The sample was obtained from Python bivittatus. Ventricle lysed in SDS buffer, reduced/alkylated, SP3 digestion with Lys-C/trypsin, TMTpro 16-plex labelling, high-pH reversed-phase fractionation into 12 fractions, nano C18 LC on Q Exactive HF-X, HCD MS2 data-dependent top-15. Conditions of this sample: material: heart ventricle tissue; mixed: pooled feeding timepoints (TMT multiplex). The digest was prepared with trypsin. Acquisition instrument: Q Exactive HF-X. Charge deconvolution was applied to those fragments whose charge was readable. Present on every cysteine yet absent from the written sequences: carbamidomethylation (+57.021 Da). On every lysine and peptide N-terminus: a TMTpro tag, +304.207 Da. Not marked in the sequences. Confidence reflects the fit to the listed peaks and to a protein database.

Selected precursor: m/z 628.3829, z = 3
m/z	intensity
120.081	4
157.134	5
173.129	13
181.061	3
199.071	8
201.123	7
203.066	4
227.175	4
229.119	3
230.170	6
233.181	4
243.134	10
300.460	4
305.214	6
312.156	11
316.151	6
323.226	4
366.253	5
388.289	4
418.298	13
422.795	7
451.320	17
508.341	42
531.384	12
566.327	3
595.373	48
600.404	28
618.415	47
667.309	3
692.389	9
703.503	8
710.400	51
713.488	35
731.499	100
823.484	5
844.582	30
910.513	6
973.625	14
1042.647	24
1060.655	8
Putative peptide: LLSLLESLDSGK (99%)
Modifications: only the fixed ones
Monoisotopic mass: 1882.1272 Da
Explained intensity: 89%
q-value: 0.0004
From protein: Aldehyde dehydrogenase family 16 member A1 isoform X3 (ALDH16A1, A0A9F2W8E6)
Residues: 499-510
Observed mass: 1882.127 Da
Peak labels: 451.320 y1, 508.341 y2, 595.373 y3, 710.400 y4, 823.484 y5, 910.513 y6, 418.298 b1, 531.384 b2, 618.415 b3, 731.499 b4, 844.582 b5, 973.625 b6, 1060.655 b7, 692.389 y4-H2O, 600.404 b3-H2O, 713.488 b4-H2O, 1042.647 b7-H2O, 703.503 a4, 173.129 internal LS-CO, 201.123 internal LS, 203.066 internal DS, 227.175 internal LL, 229.119 internal LD, 243.134 internal LE, 316.151 internal SLD, 305.214 intact tag